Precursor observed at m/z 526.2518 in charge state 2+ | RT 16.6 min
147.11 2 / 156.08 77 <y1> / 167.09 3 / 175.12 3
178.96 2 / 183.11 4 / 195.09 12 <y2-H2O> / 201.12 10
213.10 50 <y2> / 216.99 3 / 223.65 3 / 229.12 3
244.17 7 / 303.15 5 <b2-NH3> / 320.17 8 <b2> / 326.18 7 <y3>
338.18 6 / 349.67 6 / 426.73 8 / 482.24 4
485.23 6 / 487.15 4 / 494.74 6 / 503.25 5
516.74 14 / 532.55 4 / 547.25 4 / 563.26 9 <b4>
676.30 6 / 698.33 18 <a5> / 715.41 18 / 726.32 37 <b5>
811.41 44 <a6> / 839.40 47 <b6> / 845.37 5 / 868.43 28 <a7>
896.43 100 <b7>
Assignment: YRENYLGH
Certainty: secure
Mods: none
Chemical formula: C47H66N14O14
Monoisotopic mass: 1050.4883 Da
Intensity explained: 77%
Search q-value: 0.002
Protein: (thale cress) hypothetical protein (At3g52220, A0A384L4L6)
Position in protein: 26-33
Organism: Arabidopsis thaliana
Measured neutral mass: 1050.489 Da
Termini: one end was not made by the enzyme

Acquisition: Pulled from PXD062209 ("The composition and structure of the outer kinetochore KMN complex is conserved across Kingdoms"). The sample was sourced from Arabidopsis thaliana. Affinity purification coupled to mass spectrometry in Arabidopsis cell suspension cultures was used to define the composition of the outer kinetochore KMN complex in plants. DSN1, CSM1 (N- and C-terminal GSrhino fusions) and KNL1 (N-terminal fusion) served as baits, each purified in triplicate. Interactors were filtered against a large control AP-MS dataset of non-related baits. Experimental condition: material: cell suspension culture; extract: GSrhino affinity purification, on-bead digest. Proteolysis was carried out with trypsin. Instrument: Q Exactive.